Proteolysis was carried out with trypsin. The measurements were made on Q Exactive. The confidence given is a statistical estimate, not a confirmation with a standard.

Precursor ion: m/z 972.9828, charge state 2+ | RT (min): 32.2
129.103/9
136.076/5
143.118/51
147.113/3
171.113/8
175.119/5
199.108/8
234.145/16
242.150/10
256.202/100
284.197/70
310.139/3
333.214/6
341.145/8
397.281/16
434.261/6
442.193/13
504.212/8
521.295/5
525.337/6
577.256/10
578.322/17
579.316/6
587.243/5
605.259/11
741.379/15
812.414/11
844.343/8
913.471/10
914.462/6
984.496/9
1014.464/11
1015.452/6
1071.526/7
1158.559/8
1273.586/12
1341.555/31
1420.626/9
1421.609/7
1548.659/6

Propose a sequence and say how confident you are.
[Carbamidomethyl]-LLLQM[Oxidation]DSSATAYGSTVSK
Estimated probability: 90%

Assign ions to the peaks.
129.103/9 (y1-H2O)
136.076/5 (immonium Y)
143.118/51 (a1)
147.113/3 (y1)
171.113/8 (b1)
175.119/5 (none)
199.108/8 (none)
234.145/16 (y2)
242.150/10 (internal LQ)
256.202/100 (a2)
284.197/70 (b2)
310.139/3 (none)
333.214/6 (y3)
341.145/8 (none)
397.281/16 (b3)
434.261/6 (y4)
442.193/13 (none)
504.212/8 (internal LQM[Oxidation]D)
521.295/5 (y5)
525.337/6 (b4)
577.256/10 (none)
578.322/17 (y6)
579.316/6 (none)
587.243/5 (none)
605.259/11 (none)
741.379/15 (y7)
812.414/11 (y8)
844.343/8 (none)
913.471/10 (y9)
914.462/6 (none)
984.496/9 (y10)
1014.464/11 (none)
1015.452/6 (none)
1071.526/7 (y11)
1158.559/8 (y12)
1273.586/12 (y13)
1341.555/31 (none)
1420.626/9 (y14)
1421.609/7 (none)
1548.659/6 (none)

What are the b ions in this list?
b1, b2, b3 and b4.

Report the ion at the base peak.
m/z 256.202 corresponds to a2, i.e. the first 2 residues (LL), charge 1+, minus CO.

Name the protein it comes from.
Apolipoprotein B-100 (APOB, P04114), residues 1146 to 1163.

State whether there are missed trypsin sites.
Missed cleavages: none.